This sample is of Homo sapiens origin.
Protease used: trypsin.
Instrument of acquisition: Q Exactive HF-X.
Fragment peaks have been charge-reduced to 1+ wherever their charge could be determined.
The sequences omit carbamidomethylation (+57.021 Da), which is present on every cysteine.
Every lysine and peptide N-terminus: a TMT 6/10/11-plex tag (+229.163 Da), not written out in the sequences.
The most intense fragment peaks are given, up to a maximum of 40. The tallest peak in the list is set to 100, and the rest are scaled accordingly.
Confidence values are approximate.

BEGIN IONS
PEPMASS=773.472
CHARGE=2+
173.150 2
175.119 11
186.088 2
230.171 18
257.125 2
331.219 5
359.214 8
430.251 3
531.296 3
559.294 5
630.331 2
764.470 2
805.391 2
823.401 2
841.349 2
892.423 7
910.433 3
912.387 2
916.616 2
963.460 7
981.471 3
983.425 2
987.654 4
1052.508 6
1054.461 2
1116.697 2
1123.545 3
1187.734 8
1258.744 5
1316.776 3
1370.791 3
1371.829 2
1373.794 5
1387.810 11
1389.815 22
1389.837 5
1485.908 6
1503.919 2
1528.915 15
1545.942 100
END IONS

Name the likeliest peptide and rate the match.
EAEAASIKIR, very high, 99%

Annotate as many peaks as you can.
175.12 (y1); 230.17 (whole tag); 331.22 (a1); 359.21 (b1); 430.25 (b2); 531.30 (a3); 559.29 (b3); 630.33 (b4); 764.47 (precursor-H2O(2+)); 916.62 (y6); 987.65 (y7); 1116.70 (y8); 1187.73 (y9); 1258.74 (b8); 1371.83 (b9); 1545.94 (precursor)

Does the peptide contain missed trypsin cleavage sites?
1 (after K8).

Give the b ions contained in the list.
b1, b2, b3, b4, b8 and b9.

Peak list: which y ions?
y1, y6, y7, y8 and y9.